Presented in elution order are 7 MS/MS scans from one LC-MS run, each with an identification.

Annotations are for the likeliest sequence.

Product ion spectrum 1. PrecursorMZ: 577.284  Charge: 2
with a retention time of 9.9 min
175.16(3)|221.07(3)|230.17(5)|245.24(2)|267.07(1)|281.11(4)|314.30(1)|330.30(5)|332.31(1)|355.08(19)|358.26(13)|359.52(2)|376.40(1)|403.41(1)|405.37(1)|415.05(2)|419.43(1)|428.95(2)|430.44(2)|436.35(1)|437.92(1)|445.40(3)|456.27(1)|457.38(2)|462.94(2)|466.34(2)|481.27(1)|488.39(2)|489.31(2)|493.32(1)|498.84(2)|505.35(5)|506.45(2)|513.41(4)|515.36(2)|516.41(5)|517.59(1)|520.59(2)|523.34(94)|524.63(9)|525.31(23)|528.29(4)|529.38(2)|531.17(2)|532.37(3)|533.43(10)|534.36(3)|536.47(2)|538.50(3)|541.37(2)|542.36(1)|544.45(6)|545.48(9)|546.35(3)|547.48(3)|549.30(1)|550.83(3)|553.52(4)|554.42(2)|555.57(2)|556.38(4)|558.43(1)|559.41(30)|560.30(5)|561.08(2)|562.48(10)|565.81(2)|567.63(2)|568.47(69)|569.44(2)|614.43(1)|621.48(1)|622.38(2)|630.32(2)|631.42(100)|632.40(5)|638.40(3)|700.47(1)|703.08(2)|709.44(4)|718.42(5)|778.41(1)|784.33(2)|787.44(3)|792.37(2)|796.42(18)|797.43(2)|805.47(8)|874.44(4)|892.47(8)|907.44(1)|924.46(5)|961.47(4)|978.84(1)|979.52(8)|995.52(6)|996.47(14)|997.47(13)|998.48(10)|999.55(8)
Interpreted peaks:
175.16 → y1 +R
523.34 → y5
638.40 → y6 +D
709.44 → y7 +A
355.08 → y7++
796.42 → y8 +S
358.26 → b1 +(+229.16)-Q
445.40 → b2 +S
516.41 → b3 +A
631.42 → b4 +D
718.42 → b5 +S
805.47 → b6 +S
892.47 → b7 +S
979.52 → b8 +S
505.35 → y5-H2O
787.44 → b6-H2O
874.44 → b7-H2O
961.47 → b8-H2O
330.30 → a1
488.39 → a3
568.47 → precursor-H2O++
506.45 → y5-H2O M+1
517.59 → b3 M+1
632.40 → b4 M+1
797.43 → y8 M+1
Peptide matches:
1) (+229.16)-QSADSSSSR, secure
Elemental formula: C41[13C]4H77N14[15N]O20; Calculated mass: 1152.5574 Da; From protein: Apoptotic chromatin condensation inducer in the nucleus (ACIN1, Q9UKV3); Location: 572-580; Order taken from the database: none

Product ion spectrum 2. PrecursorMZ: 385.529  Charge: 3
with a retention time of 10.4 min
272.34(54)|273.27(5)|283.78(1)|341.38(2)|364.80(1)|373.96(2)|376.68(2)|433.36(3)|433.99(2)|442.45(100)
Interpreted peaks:
272.34 → y2 +PR
341.38 → b4++
442.45 → b6++ +SD
433.36 → b6-H2O++
Peptide matches:
1) (+229.16)-HAQDSDPR, probable
Elemental formula: C44[13C]4H76N15[15N]O17; Calculated mass: 1153.5679 Da; From protein: Cell division cycle-associated protein 3 (CDCA3, Q99618); Location: 60-67; Order taken from the database: H1-D4, S5-D6, P7-R8

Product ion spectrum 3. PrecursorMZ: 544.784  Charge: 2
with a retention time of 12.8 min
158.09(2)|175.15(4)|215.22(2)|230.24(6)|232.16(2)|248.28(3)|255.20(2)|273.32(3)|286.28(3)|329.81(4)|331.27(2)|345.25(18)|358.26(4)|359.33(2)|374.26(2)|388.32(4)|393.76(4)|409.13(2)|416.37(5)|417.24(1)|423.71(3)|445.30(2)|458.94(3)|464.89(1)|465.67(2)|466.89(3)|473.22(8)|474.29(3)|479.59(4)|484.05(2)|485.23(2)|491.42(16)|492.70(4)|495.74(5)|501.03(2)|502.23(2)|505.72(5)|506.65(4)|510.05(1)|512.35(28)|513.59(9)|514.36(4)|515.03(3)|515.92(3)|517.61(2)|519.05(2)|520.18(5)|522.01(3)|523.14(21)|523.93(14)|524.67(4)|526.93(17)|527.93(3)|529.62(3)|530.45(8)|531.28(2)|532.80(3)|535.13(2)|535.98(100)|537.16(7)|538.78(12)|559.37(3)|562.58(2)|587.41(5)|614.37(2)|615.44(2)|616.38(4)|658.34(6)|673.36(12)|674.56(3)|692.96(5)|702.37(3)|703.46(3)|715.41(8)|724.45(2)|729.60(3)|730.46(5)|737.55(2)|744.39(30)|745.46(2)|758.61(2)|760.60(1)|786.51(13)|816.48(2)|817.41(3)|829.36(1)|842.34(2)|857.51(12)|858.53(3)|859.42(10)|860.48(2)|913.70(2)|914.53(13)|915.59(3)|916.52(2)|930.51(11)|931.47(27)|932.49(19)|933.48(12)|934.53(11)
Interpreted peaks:
175.15 → y1 +R
232.16 → y2 +G
374.26 → y4 +AA
616.38 → y8
673.36 → y9 +G
744.39 → y10 +A
345.25 → b1 +(+229.16)-D
416.37 → b2 +A
473.22 → b3 +G
530.45 → b4 +G
587.41 → b5 +G
658.34 → b6 +A
715.41 → b7 +G
786.51 → b8 +A
857.51 → b9 +A
914.53 → b10 +G
512.35 → b4-H2O
388.32 → a2
535.98 → precursor-H2O++
417.24 → b2 M+1
474.29 → b3 M+1
531.28 → b4 M+1
674.56 → y9 M+1
745.46 → y10 M+1
858.53 → b9 M+1
915.59 → b10 M+1
Peptide matches:
1) (+229.16)-DAGGGAGAAGR, secure
Elemental formula: C40[13C]4H74N15[15N]O16; Calculated mass: 1087.5573 Da; From protein: Protein arginine N-methyltransferase 9 (PRMT9, Q6P2P2); Location: 11-21; Order taken from the database: none

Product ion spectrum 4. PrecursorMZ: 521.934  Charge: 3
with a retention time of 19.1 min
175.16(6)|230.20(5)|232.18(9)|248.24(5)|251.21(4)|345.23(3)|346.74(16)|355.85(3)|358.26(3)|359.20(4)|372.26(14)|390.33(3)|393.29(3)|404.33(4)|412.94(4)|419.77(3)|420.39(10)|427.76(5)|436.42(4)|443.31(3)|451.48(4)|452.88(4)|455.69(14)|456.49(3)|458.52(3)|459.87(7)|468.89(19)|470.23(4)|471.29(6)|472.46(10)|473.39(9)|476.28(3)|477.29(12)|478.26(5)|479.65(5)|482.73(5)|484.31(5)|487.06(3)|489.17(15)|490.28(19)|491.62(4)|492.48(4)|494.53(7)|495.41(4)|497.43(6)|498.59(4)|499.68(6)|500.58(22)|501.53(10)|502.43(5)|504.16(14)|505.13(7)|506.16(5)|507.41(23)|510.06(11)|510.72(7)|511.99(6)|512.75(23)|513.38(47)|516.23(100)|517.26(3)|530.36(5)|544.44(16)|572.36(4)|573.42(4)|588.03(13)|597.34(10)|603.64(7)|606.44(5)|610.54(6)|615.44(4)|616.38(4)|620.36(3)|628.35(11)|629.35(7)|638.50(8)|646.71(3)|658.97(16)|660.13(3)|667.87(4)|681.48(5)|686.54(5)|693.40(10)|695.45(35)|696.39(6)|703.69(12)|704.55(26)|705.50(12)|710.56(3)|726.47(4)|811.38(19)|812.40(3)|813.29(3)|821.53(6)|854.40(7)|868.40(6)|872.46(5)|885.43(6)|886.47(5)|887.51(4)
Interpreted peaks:
175.16 → y1 +R
390.33 → y3 +TN
477.29 → y4 +S
693.40 → y6 +SE
345.23 → b1 +(+229.16)-D
544.44 → b7++
588.03 → b8++ +S
638.50 → b9++ +T
695.45 → b10++ +N
597.34 → b3-NH3
372.26 → b4++ or y3-H2O
516.23 → precursor-H2O+++
478.26 → y4 M+1
Peptide matches:
1) (+229.16)-DRLEQSESTNR, secure
Elemental formula: C59[13C]4H107N20[15N]O25; Calculated mass: 1562.7852 Da; From protein: Outer dense fiber protein 2 (ODF2, Q5BJF6); Location: 781-791; Order taken from the database: R2-Q5, S6-E7

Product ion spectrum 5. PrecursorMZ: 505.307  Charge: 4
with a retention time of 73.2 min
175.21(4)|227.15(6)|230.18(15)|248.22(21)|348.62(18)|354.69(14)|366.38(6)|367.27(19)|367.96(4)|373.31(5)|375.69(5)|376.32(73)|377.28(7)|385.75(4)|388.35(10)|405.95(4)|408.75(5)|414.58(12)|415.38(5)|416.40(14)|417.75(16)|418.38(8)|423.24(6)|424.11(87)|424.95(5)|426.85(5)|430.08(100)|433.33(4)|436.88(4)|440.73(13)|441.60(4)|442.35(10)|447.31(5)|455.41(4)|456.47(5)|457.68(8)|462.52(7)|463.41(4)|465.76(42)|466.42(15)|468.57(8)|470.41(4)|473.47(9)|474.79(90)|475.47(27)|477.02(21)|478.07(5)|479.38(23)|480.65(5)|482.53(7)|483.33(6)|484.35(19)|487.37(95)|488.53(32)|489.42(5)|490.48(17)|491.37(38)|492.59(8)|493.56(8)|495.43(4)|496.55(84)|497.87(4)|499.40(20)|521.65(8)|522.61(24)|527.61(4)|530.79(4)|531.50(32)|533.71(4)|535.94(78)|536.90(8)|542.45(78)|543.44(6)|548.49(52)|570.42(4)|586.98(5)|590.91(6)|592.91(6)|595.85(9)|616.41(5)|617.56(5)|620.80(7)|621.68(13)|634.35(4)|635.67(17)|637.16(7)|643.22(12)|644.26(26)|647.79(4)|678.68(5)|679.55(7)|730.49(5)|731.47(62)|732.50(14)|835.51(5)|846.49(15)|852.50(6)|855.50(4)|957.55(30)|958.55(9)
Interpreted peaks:
376.32 → y1 +K(+229.16)
367.27 → y2++ +K(+229.16)
474.79 → y4++ +NT
531.50 → y5++ +I
595.85 → y6++ +E
430.08 → y7+++ +P
442.35 → b2 +(+229.16)-LV
616.41 → b4 +SS
731.47 → b5 +D
957.55 → b7 +PE
479.38 → b7++
535.94 → b8++ +I
377.28 → y1 M+1
732.50 → b5 M+1
958.55 → b7 M+1
Peptide matches:
1) (+229.16)-LVSSDPEINTK(+229.16)K(+229.16), secure
Elemental formula: C81[13C]12H159N18[15N]3O27; Calculated mass: 2017.2028 Da; From protein: Nuclear migration protein nudC (NUDC, Q9Y266); Location: 257-268; Order taken from the database: L1-V2, N9-T10

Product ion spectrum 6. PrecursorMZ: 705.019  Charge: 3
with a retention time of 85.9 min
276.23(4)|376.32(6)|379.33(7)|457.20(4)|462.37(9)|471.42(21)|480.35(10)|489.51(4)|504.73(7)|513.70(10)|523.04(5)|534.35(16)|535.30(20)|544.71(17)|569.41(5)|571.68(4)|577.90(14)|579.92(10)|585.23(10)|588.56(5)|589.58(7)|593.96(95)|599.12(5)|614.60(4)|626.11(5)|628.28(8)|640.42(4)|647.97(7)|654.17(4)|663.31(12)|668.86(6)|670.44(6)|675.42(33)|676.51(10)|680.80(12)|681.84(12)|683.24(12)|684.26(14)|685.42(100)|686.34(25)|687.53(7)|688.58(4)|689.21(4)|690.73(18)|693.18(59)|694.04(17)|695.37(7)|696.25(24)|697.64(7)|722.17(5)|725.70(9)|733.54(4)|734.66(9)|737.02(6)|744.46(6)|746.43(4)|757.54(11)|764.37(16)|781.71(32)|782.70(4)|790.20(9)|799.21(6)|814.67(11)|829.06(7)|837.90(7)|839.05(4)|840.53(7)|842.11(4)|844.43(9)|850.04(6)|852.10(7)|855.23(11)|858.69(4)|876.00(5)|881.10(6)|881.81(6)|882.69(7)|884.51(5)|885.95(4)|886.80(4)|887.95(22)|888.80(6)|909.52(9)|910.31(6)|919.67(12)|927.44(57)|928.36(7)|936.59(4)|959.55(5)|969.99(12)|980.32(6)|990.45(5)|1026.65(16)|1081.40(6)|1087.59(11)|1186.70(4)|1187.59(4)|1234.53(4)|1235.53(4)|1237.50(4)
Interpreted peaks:
276.23 → y2 +TR
534.35 → y4 +EE
663.31 → y5 +E
764.37 → y6 +T
927.44 → y7 +Y
1026.65 → y8 +V
513.70 → y8++
577.90 → y9++ +Q
757.54 → b5
959.55 → b7 +TT
480.35 → b7++
1087.59 → b8 +Q
544.71 → b8++
1186.70 → b9 +V
593.96 → b9++
675.42 → b10++ +Y
855.23 → b13++ +TEE
919.67 → b14++ +E
969.99 → b15++ +T
909.52 → y7-H2O
840.53 → b6-H2O
535.30 → b8-H2O++
781.71 → b12-H2O++
628.28 → y10++ or b4
928.36 → y7 M+1
Peptide matches:
1) (+229.16)-AEVVETTQVYTEEETR, secure
Elemental formula: C87[13C]4H146N21[15N]O35; Calculated mass: 2112.0425 Da; From protein: Plectin (PLEC, Q15149); Location: 3686-3701; Order taken from the database: A1-E5

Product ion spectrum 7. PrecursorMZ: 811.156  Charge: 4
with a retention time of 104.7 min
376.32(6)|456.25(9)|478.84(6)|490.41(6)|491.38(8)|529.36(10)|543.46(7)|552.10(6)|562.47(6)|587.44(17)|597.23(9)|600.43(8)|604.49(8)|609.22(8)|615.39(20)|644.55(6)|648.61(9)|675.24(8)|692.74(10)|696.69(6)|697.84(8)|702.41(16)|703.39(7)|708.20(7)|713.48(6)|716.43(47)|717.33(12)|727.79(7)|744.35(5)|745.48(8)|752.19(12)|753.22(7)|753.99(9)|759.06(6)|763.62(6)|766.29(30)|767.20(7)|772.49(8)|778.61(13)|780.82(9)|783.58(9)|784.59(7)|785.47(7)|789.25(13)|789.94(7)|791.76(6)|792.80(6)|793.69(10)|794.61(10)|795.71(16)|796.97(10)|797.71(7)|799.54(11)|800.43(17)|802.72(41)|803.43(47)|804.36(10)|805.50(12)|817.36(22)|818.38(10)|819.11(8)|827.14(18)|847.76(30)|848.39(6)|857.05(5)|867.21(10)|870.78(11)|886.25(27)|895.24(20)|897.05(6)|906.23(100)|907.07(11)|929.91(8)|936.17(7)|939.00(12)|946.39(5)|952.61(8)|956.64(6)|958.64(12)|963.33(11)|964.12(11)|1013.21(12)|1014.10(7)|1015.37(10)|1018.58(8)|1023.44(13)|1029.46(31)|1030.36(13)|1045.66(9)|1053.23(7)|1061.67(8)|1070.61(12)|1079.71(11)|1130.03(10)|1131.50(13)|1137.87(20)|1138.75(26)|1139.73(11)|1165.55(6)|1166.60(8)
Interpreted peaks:
529.36 → y4
600.43 → y5 +A
713.48 → y6 +L
956.64 → y9 +AAT
778.61 → y15++
827.14 → y16++ +P
870.78 → y17++ +S
906.23 → y18++ +A
1013.21 → y20++ +VD
587.44 → b3 +(+229.16)-ELD
702.41 → b4 +D
817.36 → b5 +D
946.39 → b6 +E
716.43 → b10++
795.71 → b12++ +AS
958.64 → b16++
1015.37 → b17++ +L
703.39 → b4 M+1
818.38 → b5 M+1
Peptide matches:
1) (+229.16)-ELDDDERDVDASPTAGLQEAATLAPTRR, secure
Elemental formula: C131[13C]4H222N39[15N]O52; Calculated mass: 3240.6061 Da; From protein: Piezo-type mechanosensitive ion channel component 1 (PIEZO1, Q92508); Location: 154-181; Order taken from the database: E1-D3, R7-D8, V9-D10, T14-G16, Q18-E19, A20-T22, P25-R28

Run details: The sample was prepared from Homo sapiens. Cleaved with trypsin. Acquisition: CID on Orbitrap Fusion Lumos. Fragment m/z values are accurate only to about 0.5.